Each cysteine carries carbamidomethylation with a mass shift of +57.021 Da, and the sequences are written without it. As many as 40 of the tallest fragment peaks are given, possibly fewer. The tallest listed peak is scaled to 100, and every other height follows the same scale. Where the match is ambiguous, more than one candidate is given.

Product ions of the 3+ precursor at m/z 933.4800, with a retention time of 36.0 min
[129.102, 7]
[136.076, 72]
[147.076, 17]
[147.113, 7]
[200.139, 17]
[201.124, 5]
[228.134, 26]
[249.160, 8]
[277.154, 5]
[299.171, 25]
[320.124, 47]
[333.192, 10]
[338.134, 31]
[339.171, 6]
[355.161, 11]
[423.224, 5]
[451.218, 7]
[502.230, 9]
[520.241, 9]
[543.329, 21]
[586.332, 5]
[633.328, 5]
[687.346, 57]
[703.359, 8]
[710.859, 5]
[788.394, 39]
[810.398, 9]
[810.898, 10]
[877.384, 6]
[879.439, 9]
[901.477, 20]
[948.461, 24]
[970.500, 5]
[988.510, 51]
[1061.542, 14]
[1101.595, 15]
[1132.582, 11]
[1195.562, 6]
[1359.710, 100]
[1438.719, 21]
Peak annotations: y1 +K (147.113); y2 +W (333.192); y5 +PEQ (687.346); y6 +T (788.394); y7 +L (901.477); y8 +S (988.510); y9 +L (1101.595); y12 +SSY (1438.719); y1-18 (129.102); y8-18 (970.500); y12-18^2+ (710.859); int. LS (201.124); int. YL-28 (249.160); int. YL (277.154); int. SSY-18 (320.124); int. SSY (338.134); int. PEQ (355.161); int. SSYL (451.218); imm. Y (136.076)
Peptide: (+43.01)-KPSKQSNNKYAASSYLSLTPEQWK, highly likely
Chemical formula: C124H192N34O40; Matched intensity: 55%; Observed mass: 2797.418 Da; Residues whose order the peaks leave open: K1-A12, S13-Y15, P20-Q22

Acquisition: Sample from Homo sapiens. Sample conditions: material: urine; clinical group: healthy; extract: protein fraction (ultrafiltration retentate, digested); fraction: fraction 3-5; method: LC-MS/MS, Q Exactive. The data were collected using HCD fragmentation.